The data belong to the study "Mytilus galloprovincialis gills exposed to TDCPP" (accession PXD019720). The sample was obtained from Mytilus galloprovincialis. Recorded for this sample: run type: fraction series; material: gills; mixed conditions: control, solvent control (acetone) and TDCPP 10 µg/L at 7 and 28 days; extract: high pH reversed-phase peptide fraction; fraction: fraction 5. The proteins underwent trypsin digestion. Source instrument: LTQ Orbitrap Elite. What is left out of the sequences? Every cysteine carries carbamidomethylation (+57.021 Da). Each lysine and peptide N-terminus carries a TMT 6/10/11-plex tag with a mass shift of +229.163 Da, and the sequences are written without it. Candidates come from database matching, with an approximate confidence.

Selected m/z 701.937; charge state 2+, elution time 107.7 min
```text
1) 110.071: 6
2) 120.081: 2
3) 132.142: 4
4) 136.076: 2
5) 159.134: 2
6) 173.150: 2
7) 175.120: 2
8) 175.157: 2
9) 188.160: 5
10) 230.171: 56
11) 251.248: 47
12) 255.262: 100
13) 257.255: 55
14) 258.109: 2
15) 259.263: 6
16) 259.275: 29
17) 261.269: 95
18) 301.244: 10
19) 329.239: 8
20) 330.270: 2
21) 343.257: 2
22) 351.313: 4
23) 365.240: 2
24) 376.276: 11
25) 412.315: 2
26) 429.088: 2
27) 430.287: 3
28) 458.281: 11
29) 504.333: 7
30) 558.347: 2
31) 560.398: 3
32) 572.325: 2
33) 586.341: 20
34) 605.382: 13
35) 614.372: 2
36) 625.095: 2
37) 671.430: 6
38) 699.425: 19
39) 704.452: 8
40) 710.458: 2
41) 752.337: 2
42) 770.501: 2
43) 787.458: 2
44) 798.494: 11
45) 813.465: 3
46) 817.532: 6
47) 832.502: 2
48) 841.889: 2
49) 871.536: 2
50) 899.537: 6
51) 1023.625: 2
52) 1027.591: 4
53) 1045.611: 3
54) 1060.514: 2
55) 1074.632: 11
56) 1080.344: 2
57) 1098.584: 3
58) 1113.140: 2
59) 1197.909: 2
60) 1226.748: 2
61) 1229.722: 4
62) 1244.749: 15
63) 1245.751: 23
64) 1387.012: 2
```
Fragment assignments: {"cleaved tag": 230.17, "b3": 586.34, "b4": 699.43, "y3": 605.38, "b5": 798.49, "b2": 458.28, "y1": 376.28, "y7": 1074.63, "a1": 301.24, "b1": 329.24, "y4": 704.45, "y2": 504.33, "b6": 899.54, "y5": 817.53, "a4": 671.43, "b7": 1027.59, "a2": 430.29, "a3": 558.35, "a5": 770.50}
Top candidate: VEQLVTQK (confident)
Modified residues: only the fixed ones | Theoretical neutral mass: 1401.8597 Da | Share of listed intensity explained: 32% | Backbone bonds with an ion: 7 of 7 | Source protein: Myosin heavy chain 6/7 (MGAL_10B042719, A0A8B6H7X6) | Position in protein: 2495-2502 | Species: Mytilus galloprovincialis | Observed mass: 1401.859 Da